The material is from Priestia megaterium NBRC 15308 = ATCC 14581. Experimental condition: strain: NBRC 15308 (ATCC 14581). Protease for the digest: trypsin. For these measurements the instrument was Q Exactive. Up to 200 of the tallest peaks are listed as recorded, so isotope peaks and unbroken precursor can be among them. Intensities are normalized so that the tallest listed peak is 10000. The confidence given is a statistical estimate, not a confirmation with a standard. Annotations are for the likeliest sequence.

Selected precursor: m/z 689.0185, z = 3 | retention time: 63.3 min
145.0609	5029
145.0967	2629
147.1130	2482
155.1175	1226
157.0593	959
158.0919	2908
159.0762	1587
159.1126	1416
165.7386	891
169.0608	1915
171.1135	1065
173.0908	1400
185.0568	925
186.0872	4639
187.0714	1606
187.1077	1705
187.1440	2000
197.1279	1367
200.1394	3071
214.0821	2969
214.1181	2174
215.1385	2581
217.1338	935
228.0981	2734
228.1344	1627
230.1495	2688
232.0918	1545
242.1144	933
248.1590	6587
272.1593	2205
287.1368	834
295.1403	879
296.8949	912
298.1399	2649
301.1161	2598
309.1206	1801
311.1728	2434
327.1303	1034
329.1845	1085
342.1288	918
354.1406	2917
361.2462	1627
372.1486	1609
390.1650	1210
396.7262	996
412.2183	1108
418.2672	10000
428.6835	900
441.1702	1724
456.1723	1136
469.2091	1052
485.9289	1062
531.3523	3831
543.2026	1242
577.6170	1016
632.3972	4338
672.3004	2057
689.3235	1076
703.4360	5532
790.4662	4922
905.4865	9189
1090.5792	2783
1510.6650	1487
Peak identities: y1 +K (147.1130) | y2 +T (248.1590) | y3 +L (361.2462) | y4 +G (418.2672) | y5 +L (531.3523) | y6 +T (632.3972) | y7 +A (703.4360) | y8 +S (790.4662) | y9 +D (905.4865) | y11 +NA (1090.5792) | b2 +SG (145.0609) | b3 +S (232.0918) | b5 +SA (390.1650) | y2-H2O (230.1495) | b3-H2O (214.0821) | b4-H2O (301.1161) | b5-H2O (372.1486) | b8-H2O (672.3004) | internal TA-CO (145.0967) | internal AN-CO (158.0919) | internal SA (159.0762) | internal SV-CO (159.1126) | internal LG (171.1135) | internal TA (173.0908) | internal AN (186.0872) | internal AD (187.0714) | internal SV (187.1077) | internal IT-CO (187.1440) | internal IT-H2O (197.1279) | internal NI-CO (200.1394) | internal VN (214.1181) | internal IT (215.1385) | internal NI (228.1344) | internal TLG (272.1593) | internal TAN (287.1368) | internal NIT-H2O (311.1728) | internal NIT (329.1845)
Best match: SGSSASVNITANADSATLGLTK (firm, 99%)
Molecular formula: C84H145N25O35; Theoretical neutral mass: 2064.0335 Da; Error: +0.1 ppm; Intensity explained: 76%; Bonds covered: 13 of 21; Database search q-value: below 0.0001; Protein match: Flagellin (BG04_3376, A0A0B6A9C8); Taxon: Priestia megaterium; Measured neutral mass: 2064.034 Da